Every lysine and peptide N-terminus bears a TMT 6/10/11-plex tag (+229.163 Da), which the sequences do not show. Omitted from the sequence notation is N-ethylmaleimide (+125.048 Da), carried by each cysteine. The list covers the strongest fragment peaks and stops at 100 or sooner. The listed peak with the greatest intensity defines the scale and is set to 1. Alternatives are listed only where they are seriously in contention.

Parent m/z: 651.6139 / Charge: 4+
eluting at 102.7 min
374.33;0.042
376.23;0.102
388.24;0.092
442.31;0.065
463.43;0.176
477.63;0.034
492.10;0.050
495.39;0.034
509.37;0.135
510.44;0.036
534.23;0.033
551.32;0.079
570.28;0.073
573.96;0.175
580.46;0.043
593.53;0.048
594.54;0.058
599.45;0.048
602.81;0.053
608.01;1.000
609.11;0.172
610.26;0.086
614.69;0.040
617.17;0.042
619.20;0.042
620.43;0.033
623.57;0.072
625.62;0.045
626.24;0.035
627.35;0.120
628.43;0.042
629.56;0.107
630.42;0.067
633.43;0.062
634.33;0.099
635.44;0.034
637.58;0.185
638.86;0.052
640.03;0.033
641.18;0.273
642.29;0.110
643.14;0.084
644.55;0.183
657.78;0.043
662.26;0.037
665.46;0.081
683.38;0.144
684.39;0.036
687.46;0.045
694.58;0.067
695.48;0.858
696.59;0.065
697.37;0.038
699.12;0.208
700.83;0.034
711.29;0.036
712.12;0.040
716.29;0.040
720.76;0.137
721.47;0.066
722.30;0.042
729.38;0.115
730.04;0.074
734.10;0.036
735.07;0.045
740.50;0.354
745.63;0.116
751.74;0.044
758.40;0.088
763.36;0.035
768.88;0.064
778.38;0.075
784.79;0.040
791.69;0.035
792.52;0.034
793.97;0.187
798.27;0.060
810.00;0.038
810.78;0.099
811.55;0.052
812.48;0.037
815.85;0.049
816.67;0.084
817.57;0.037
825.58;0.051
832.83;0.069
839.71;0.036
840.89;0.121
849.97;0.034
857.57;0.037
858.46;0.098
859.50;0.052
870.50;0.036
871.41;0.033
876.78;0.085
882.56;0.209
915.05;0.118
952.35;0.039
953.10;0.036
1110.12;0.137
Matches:
1) RLFELEEQDLFRDIQGLPR 99%
Elemental formula: C114[13C]4H188N31[15N]O34 | Theoretical neutral mass: 2602.4070 Da | Precursor error: +7.5 ppm | Bonds covered: 9 of 18 | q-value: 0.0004 | Protein match: EH domain-containing protein 2 (Ehd2, Q8BH64) | Precursor neutral mass: 2602.426 Da | Order not fixed by the main ion series: R1-E4, Q8-D9, L10-D13, G16-P18
Identified fragments:
442.31  y4
570.28  y5
683.38  y6
608.01  y10++
729.38  y12++
793.97  y13++
858.46  y14++
915.05  y15++
388.24  b4++
509.37  b6++
573.96  b7++
695.48  b9++
641.18  b13+++
810.78  b18+++
758.40  b4-NH3
816.67  b11-H2O++
665.46  y11++ or y6-H2O
740.50  b16+++ or y18+++
684.39  y6 M+1

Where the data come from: Sample organism: Mus musculus. The proteins were cleaved with trypsin. For these measurements the instrument was LTQ Orbitrap Velos and fragmentation was done by CID. Fragments were measured at unit resolution, so match them within 0.5 m/z.